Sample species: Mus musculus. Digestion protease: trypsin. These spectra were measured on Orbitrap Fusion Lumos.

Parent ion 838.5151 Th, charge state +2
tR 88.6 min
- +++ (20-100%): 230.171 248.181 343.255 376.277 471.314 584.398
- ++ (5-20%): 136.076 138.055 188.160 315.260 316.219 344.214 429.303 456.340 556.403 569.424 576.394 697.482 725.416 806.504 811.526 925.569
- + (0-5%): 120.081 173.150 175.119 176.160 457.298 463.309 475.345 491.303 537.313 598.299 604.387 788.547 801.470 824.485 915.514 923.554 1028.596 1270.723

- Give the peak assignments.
  y1 +K(tmt) 376.28
y2 +V 475.35
y3 +T 576.39
y5 +VL 788.55
b1 +(tmt)-N 344.21
b2 +L 457.30
y7-NH3^2 471.31
b5-CH4SO 725.42
b6-CH4SO 824.49
b7-CH4SO 923.55
a1 316.22
a2 429.30
intact tag 230.17

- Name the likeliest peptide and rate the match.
  (tmt)-NLM(ox)NAVVLTVK(tmt)
Conf.: near certain
Alternative assignments: -
Another precursor seems to contribute: (tmt)-IQLINNM(ox)LDK(tmt), 2+, precursor 838.50. Ions: y2 491.30, b3 584.40, y3 604.39, b4 697.48, b5 811.53, b6 925.57